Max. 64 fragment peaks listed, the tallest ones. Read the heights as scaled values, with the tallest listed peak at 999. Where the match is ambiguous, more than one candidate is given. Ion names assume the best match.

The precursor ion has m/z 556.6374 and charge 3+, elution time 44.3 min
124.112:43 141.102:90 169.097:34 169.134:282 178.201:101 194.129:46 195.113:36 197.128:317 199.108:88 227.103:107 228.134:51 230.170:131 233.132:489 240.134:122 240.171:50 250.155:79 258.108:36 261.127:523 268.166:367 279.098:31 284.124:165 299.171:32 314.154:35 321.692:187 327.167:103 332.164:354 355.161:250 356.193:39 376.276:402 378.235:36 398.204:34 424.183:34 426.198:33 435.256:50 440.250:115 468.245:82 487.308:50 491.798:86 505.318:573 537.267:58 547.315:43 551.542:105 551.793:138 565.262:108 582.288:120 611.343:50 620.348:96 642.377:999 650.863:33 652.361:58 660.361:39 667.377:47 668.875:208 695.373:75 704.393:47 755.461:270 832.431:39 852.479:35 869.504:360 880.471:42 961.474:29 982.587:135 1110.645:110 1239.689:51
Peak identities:
376.276 → y1
505.318 → y2
642.377 → y3
321.692 → y3²⁺
755.461 → y4
378.235 → y4²⁺
869.504 → y5
435.256 → y5²⁺
982.587 → y6
491.798 → y6²⁺
1110.645 → y8
1239.689 → y9
620.348 → y9²⁺
668.875 → y10²⁺
704.393 → y11²⁺
261.127 → b2
332.164 → b3
487.308 → y2-H2O
852.479 → y5-NH3
547.315 → y8-NH3²⁺
611.343 → y9-H2O²⁺
660.361 → y10-NH3²⁺
197.128 → b2-CH4SO
268.166 → b3-CH4SO
314.154 → b3-H2O
233.132 → a2
141.102 → int AP-CO
169.097 → int AP
199.108 → int PE-CO
227.103 → int PE
228.134 → int LN
258.108 → int EGA
284.124 → int PEG
299.171 → int ALN
355.161 → int APEG
356.193 → int GALN
468.245 → int PEGAL
582.288 → int PEGALN
230.170 → cleaved tag
First choice: M(ox)LAPEGALNIHEK(tmt) (99%)
Chemical formula: C70[13C]4H123N18[15N]O22S
Calculated monoisotopic mass: 1666.8915 Da
Mass error: -0.7 ppm
Explained intensity: 80%
From protein: Phosphatidylinositol transfer protein alpha isoform (Pitpna, P53810)
Measured neutral mass: 1666.890 Da

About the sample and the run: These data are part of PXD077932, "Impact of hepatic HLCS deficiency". The material is from Mus musculus. Sample details: run type: fraction series; material: liver; genotype: Hlcs floxed; time: 24 h fasted; tmt mix: eGFP-injected control and iCre-injected Hlcs liver knockout; fraction: 19. Digestion: trypsin. The peptide ions were fragmented by HCD; the mass spectrometer was Orbitrap Fusion Lumos.